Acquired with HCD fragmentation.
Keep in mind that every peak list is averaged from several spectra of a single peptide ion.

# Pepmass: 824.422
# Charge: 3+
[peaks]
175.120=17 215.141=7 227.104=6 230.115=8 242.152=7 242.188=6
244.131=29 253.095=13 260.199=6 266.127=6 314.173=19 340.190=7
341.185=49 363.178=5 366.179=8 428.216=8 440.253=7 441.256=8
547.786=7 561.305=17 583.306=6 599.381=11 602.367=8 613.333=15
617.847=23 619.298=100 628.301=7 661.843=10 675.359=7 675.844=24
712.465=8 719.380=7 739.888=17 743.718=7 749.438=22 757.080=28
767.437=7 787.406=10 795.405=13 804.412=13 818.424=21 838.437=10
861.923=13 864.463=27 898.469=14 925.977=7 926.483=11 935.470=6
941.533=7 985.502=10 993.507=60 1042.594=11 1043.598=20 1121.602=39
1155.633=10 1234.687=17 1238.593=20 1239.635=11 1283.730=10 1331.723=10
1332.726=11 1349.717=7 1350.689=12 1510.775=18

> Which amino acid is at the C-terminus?
Arginine (R).

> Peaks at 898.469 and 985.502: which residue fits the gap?
gap=87.033; residue=serine (S); residue mass=87.032

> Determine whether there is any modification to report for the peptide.
No, there is none to report.

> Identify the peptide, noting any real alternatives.
IEQLREESHDIKEDFSNLIR, probability 99%

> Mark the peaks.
[(175.120, "y1"), (602.367, "y5"), (749.438, "y6"), (864.463, "y7"), (993.507, "y8"), (1121.602, "y9"), (561.305, "y9^2"), (1234.687, "y10"), (617.847, "y10^2"), (1349.717, "y11"), (675.359, "y11^2"), (787.406, "y13^2"), (743.718, "y18^3"), (898.469, "b7"), (985.502, "b8"), (619.298, "b10^2"), (675.844, "b11^2"), (739.888, "b12^2"), (804.412, "b13^2"), (861.923, "b14^2"), (795.405, "b13-18^2"), (215.141, "a2"), (818.424, "p-18^3"), (242.152, "internal QL"), (242.188, "internal IK"), (253.095, "internal HD"), (366.179, "internal HDI")]